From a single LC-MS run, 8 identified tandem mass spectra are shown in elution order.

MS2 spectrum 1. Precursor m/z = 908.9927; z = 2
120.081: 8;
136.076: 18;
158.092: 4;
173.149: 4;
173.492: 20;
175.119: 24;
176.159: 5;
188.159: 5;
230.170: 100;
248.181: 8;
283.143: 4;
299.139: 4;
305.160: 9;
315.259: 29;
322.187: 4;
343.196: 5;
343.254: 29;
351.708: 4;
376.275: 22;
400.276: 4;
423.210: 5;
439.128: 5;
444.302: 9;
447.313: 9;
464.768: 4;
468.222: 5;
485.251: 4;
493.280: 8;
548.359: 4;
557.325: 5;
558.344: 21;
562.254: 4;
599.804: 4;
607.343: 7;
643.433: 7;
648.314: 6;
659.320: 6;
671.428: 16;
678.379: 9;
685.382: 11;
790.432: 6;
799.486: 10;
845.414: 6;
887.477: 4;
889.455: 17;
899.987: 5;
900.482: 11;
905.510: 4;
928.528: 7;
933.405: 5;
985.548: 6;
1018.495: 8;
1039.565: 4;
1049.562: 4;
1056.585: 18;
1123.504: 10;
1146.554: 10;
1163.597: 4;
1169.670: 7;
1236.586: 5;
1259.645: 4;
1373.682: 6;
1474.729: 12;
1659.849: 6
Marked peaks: 120.081: imm F, 136.076: imm Y, 158.092: y1-NH3, 175.119: y1, 230.170: tag ion, 305.160: y2-NH3, 315.259: a1, 322.187: y2, 343.254: b1, 444.302: b2, 468.222: y3-NH3, 485.251: y3, 558.344: b3, 643.433: a4, 648.314: y4, 671.428: b4, 799.486: b5, 889.455: y7, 899.987: prec-H2O^2+, 900.482: prec-NH3^2+, 928.528: b6, 985.548: b7, 1018.495: y8, 1039.565: b8-NH3, 1056.585: b8, 1146.554: y9, 1169.670: b9, 1259.645: y10, 1373.682: y11, 1474.729: y12
Suggested sequence: (+229.16)-ITNLQEGAIYYFR
P(correct): 99%
Calculated mass: 1815.9722 Da
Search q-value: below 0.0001
Neutral mass: 1815.971 Da

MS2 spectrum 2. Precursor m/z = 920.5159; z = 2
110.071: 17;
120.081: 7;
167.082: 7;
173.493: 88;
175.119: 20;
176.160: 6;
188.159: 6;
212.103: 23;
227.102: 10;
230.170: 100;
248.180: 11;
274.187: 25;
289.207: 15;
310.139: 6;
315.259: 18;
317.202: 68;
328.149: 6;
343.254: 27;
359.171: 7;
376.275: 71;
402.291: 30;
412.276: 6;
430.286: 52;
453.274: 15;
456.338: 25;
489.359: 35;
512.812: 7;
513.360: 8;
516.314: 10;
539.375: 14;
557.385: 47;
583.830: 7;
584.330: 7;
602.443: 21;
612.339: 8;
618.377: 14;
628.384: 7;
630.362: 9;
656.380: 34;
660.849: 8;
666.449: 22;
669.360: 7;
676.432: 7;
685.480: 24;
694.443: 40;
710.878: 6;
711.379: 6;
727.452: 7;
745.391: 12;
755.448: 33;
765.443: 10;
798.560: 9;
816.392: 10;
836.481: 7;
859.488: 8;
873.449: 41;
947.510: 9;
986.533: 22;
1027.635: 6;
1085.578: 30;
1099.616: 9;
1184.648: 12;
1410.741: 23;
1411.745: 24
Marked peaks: 175.119: y1, 230.170: tag ion, 274.187: y2, 289.207: a1, 310.139: int. PET-H2O, 317.202: b1, 328.149: int. PET, 402.291: a2, 412.276: b2-H2O, 430.286: b2, 516.314: y4, 628.384: a4, 656.380: b4, 727.452: a5, 755.448: b5, 859.488: y7, 1085.578: y9, 1184.648: y10, 1410.741: y12, 1411.745: y12 isotope
Suggested sequence: (+229.16)-SLPEVPETIELEVR
P(correct): 99%
Calculated mass: 1839.0192 Da
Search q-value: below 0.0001
Neutral mass: 1839.017 Da

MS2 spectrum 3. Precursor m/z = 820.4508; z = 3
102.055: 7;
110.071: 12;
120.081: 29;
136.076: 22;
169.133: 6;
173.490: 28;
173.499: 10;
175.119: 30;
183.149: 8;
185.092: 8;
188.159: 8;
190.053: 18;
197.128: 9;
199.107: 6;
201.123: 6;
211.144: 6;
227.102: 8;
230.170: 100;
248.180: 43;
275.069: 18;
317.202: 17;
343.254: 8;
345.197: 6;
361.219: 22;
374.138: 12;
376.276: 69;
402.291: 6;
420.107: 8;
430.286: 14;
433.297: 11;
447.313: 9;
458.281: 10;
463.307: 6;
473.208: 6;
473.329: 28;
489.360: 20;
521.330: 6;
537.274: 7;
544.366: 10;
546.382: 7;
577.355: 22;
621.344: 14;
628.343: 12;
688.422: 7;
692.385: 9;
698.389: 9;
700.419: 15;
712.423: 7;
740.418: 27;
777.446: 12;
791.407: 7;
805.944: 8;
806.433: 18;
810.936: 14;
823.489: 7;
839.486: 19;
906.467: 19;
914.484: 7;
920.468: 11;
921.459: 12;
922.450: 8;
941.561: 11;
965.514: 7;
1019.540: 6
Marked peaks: 102.055: imm E, 120.081: imm F, 136.076: imm Y, 175.119: y1, 230.170: tag ion, 317.202: b1, 361.219: y3, 402.291: a2, 430.286: b2, 577.355: b3, 712.423: a4, 740.418: b4, 777.446: b9^2+, 791.407: y7-H2O, 810.936: y12^2+, 839.486: b5, 906.467: y8
Suggested sequence: (+229.16)-SIFYVPEMK(+229.16)PSVFDVSR
P(correct): 99%
Calculated mass: 2458.3336 Da
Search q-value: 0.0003
Neutral mass: 2458.331 Da

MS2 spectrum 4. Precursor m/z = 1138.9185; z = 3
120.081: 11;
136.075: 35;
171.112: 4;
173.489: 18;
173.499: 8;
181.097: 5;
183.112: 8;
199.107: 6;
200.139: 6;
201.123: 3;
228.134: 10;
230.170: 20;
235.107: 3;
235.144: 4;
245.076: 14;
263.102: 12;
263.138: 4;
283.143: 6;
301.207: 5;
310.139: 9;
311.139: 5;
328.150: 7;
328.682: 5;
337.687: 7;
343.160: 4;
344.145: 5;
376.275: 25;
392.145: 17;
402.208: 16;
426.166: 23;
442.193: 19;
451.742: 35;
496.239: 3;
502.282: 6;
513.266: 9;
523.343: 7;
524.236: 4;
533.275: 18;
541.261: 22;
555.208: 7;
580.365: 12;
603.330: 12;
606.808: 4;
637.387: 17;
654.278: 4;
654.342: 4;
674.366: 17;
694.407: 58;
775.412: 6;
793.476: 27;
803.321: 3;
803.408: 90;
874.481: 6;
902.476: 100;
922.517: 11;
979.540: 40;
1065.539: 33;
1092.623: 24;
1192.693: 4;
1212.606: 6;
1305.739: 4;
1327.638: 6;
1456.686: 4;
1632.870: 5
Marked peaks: 120.081: imm F, 136.075: imm Y, 171.112: int. LG, 181.097: int. PT-H2O, 199.107: int. PT, 200.139: int. VQ-CO, 228.134: int. VQ, 230.170: tag ion, 235.107: int. FD-CO, 235.144: int. VY-CO, 245.076: int. DE, 263.102: int. FD, 263.138: int. VY, 283.143: int. YF-CO, 301.207: b1, 310.139: int. PTE-H2O, 311.139: int. YF, 328.150: int. PTE, 343.160: int. ENV, 344.145: int. DEV, 376.275: y1, 392.145: int. FDE, 426.166: int. YFD, 442.193: int. PTEN, 502.282: b3, 523.343: y2, 541.261: int. PTENV, 555.208: int. YFDE, 580.365: y3, 603.330: b4, 637.387: y4, 654.342: int. PTENVL, 674.366: b5, 694.407: y5, 775.412: a6, 793.476: y6, 803.408: b6, 874.481: a7, 902.476: b7, 922.517: y7, 979.540: y8, 1065.539: b8, 1092.623: y9, 1212.606: b9, 1305.739: y11, 1327.638: b10, 1456.686: b11, 1632.870: y14
Suggested sequence: (+229.16)-ASNTAEVYFDEVQVPTENVLGEVGGGFK(+229.16)
P(correct): 99%
Calculated mass: 3413.7397 Da
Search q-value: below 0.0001
Taxon: Sus scrofa
Neutral mass: 3413.734 Da

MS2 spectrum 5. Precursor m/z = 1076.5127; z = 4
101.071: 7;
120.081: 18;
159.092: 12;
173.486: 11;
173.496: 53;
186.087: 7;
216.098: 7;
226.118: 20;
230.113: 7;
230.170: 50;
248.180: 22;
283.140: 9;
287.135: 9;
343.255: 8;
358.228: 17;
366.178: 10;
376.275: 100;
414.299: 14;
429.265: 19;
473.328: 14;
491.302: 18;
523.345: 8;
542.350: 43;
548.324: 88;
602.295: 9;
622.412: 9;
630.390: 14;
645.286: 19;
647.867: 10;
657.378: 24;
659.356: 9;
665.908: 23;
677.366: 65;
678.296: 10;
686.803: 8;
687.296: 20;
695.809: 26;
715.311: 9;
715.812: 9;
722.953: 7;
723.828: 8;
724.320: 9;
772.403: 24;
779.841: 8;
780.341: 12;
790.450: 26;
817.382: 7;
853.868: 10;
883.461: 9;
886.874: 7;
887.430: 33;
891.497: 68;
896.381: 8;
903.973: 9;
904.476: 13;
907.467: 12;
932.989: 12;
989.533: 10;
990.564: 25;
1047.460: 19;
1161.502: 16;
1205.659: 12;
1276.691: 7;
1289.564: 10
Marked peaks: 101.071: imm Q, 120.081: imm F, 159.092: imm W, 186.087: int. GQ, 216.098: int. SQ, 226.118: int. PQ, 230.113: int. QT, 230.170: tag ion, 283.140: int. PQG, 287.135: int. QTG, 358.228: b1, 376.275: y1, 429.265: b2, 491.302: y2, 542.350: b3, 548.324: y3, 602.295: int. PQGTFA, 657.378: b4, 659.356: y4-H2O, 677.366: y4, 772.403: b5, 790.450: y5, 887.430: b6, 891.497: y6, 903.973: y15^2+, 904.476: y15^2+ isotope, 990.564: y7, 1047.460: b7, 1161.502: b8, 1205.659: y9, 1276.691: y10, 1289.564: b9
Suggested sequence: (+229.16)-QAIDDDC(+57.02)NQTGQMTAGFLDWPQGTFASQVTLEGDK(+229.16)
P(correct): 99%
Calculated mass: 4302.0251 Da
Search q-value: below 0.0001
Taxon: Sus scrofa
Neutral mass: 4302.022 Da

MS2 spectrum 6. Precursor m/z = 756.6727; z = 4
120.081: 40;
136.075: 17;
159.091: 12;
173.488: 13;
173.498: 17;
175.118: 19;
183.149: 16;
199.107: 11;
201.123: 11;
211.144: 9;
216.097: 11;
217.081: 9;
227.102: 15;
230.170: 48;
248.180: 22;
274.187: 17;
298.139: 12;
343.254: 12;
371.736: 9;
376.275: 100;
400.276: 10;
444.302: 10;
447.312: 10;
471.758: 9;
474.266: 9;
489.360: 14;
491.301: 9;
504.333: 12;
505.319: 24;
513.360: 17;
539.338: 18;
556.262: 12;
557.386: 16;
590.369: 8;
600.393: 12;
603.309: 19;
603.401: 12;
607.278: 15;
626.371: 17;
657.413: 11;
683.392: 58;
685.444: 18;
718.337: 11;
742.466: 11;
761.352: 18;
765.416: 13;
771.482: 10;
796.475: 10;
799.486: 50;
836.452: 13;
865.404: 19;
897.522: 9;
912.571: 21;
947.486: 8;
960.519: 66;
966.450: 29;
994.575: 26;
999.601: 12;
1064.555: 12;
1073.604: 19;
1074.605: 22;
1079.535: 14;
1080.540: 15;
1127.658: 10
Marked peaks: 120.081: imm F, 136.075: imm Y, 230.170: tag ion, 343.254: b1, 376.275: y1, 444.302: b2, 539.338: y2, 556.262: int. PLSEE, 557.386: b3, 626.371: y3, 683.392: y4, 685.444: b4, 742.466: b5, 796.475: y5, 799.486: b6, 897.522: y6, 912.571: b7, 994.575: y7, 999.601: b8, 1127.658: b9
Suggested sequence: (+229.16)-LTLQGGLSQLSFPLSEEPTLGSYK(+229.16)
P(correct): 99%
Calculated mass: 3022.6632 Da
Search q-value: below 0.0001
Neutral mass: 3022.662 Da

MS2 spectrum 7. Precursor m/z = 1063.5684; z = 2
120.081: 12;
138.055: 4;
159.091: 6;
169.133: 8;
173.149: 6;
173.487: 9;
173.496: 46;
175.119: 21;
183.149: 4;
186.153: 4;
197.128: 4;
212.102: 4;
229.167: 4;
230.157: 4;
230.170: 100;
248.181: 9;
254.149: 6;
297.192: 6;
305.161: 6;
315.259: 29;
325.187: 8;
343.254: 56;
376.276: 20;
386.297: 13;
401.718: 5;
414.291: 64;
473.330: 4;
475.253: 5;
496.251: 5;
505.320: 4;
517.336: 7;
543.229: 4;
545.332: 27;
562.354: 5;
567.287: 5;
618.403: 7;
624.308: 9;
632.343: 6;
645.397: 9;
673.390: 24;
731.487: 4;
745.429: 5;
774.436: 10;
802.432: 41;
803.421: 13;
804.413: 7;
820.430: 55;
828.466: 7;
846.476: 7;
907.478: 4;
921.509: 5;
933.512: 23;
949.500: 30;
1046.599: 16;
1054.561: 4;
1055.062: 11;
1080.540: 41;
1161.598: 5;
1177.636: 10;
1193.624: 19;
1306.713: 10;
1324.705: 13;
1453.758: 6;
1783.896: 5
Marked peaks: 120.081: imm F, 169.133: int. PV-CO, 175.119: y1, 197.128: int. PV, 230.170: tag ion, 254.149: int. PVG, 305.161: y2-NH3, 315.259: a1, 325.187: int. PVGA, 343.254: b1, 386.297: a2, 414.291: b2, 496.251: y4, 517.336: a3, 545.332: b3, 567.287: y5, 624.308: y6, 645.397: a4, 673.390: b4, 774.436: a5, 802.432: b5, 820.430: y8, 921.509: a6, 933.512: y9, 949.500: b6, 1046.599: y10, 1054.561: prec-H2O^2+, 1055.062: prec-NH3^2+, 1080.540: b7, 1177.636: y11, 1193.624: b8, 1306.713: b9, 1324.705: y12, 1453.758: y13, 1783.896: y16
Suggested sequence: (+229.16)-LAMQEFMILPVGASSFR
P(correct): 99%
Calculated mass: 2125.1267 Da
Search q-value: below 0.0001
Neutral mass: 2125.122 Da
Another precursor seems to contribute: (+229.16)-DSVTITWEIPTVDGGAPVNNYIIEK(+229.16)/3 at m/z 1063.91, with 376.276: y1, 505.320: y2, 618.403: y3, 632.343: b4, 731.487: y4, 745.429: b5, 846.476: b6, 1161.598: b8

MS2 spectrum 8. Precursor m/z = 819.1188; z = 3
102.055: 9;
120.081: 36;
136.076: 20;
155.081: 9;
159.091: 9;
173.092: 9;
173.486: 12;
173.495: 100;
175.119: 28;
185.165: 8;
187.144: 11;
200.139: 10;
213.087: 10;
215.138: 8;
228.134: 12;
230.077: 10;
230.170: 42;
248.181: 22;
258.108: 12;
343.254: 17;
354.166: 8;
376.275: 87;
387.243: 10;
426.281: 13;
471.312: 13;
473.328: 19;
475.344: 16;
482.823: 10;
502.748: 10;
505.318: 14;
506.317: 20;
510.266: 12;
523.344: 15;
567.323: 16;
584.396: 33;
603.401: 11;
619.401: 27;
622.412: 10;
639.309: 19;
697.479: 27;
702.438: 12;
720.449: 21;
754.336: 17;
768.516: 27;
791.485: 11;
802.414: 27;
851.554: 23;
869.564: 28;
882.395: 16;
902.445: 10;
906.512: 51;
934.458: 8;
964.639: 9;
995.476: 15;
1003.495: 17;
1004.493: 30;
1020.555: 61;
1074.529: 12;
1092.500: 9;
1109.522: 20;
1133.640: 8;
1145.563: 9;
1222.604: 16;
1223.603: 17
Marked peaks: 102.055: imm E, 159.091: imm W, 175.119: y1, 230.170: tag ion, 471.312: b2, 584.396: b3, 697.479: b4, 768.516: b5, 851.554: b6-H2O, 869.564: b6, 902.445: y7, 964.639: b7-H2O, 1003.495: y8, 1074.529: y9, 1145.563: y10
Suggested sequence: (+229.16)-QLLLATLQEAAATQENVAWR
P(correct): 90%
Alternative assignments: (+229.16)-LQLLATLQEAAATQENVAWR 5%
These differ by one swap of neighbours.
Calculated mass: 2454.3434 Da
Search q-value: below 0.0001
Neutral mass: 2454.335 Da

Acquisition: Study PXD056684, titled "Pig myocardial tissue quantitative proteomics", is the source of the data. The material is from Sus scrofa domesticus. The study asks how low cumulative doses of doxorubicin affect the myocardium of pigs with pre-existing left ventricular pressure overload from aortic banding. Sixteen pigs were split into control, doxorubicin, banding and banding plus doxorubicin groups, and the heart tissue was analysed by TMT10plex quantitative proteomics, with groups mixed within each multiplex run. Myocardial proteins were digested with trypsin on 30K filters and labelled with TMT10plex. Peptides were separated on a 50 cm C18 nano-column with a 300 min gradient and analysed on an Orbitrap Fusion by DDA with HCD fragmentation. Recorded for this sample: strain: Large White; material: myocardial tissue. Proteins were digested with trypsin. MS instrument: Orbitrap Fusion | fragmentation: HCD.